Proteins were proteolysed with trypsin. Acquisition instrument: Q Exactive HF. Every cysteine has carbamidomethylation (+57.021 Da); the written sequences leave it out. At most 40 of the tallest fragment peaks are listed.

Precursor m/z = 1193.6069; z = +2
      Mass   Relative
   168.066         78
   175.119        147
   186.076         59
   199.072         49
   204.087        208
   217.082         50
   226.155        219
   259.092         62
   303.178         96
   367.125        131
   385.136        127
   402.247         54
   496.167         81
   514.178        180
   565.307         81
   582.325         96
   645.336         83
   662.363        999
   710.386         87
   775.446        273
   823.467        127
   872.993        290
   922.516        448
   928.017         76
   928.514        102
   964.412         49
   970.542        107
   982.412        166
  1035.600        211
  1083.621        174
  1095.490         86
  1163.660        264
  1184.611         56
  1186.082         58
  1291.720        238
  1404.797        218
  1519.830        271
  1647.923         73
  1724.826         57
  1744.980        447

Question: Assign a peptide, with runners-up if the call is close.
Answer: [-17.0265]-QGSEEQPKDLQQIFLPYVQR (0.99)

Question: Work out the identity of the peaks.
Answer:
175.119: y1
199.072: internal-SE-H2O
217.082: internal-SE
226.155: internal-PK
259.092: internal-EE
303.178: y2
367.125: b4-H2O
385.136: b4
402.247: y3
496.167: b5-H2O
514.178: b5
565.307: y4
582.325: internal-PKDLQ
645.336: y5-NH3
662.363: y5
710.386: internal-PKDLQQ
775.446: y6
872.993: y14^2+
922.516: y7
928.017: y15-H2O^2+
928.514: y15-NH3^2+
982.412: b9
1035.600: y8
1095.490: b10
1163.660: y9
1184.611: parent-H2O^2+
1291.720: y10
1404.797: y11
1519.830: y12
1647.923: y13
1744.980: y14